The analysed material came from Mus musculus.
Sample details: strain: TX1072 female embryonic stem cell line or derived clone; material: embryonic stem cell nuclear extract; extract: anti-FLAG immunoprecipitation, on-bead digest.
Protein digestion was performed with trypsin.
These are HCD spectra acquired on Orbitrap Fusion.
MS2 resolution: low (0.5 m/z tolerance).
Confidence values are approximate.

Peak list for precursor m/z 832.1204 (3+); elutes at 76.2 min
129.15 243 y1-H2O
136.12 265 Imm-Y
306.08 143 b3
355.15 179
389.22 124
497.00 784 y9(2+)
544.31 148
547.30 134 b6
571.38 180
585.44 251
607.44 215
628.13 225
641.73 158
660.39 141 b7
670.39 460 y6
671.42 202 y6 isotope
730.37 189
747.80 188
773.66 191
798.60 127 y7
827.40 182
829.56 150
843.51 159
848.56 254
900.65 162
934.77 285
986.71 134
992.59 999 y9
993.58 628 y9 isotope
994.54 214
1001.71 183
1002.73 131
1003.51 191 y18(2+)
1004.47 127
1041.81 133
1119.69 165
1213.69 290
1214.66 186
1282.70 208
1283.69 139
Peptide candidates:
- AYAALGLPYQVNQIPPQPQVQAK	90%
Elemental formula: C115H180N30O32
Matched intensity: 46%
Bond coverage: 7 of 22
Protein match: Histone acetyltransferase p300 (Ep300, B2RWS6)